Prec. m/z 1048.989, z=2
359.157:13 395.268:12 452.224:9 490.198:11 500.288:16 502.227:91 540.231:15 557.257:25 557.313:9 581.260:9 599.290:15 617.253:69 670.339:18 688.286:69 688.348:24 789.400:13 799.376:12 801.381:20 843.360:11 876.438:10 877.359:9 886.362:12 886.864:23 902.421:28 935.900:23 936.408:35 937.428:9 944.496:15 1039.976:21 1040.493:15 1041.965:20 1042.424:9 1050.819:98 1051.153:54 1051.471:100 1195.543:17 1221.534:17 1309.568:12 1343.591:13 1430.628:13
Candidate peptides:
1) LIVC[Propionamide]GMTSN[Deamidated]GFTIADPDDR, 95%
Mods: propionamide on C4 and deamidation on N9 | Intensity explained: 52% | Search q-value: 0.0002 | Source protein: RNA-binding protein RO60 (RO60, P10155) | Location: 496-514 | Protein's organism: Homo sapiens | Observed mass: 2095.963 Da
Assignments:
500.288: b4
502.227: y4
557.313: b5
617.253: y5
670.339: b6-18
688.286: y6
688.348: b6
789.400: b7
801.381: y7
876.438: b8
877.359: y16-18^2+
886.362: y16^2+
886.864: y16^2+ isotope
902.421: y8
935.900: y17^2+
936.408: y17^2+ isotope
1039.976: prec-18^2+
1195.543: b11
1221.534: y11

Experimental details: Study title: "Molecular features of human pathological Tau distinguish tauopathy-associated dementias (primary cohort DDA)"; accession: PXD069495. Organism of origin: Homo sapiens. The sample: material: cerebral cortex; clinical group: chronic traumatic encephalopathy; extract: sarkosyl-insoluble fraction. Cleaved with trypsin. Instrument for these spectra: timsTOF Pro.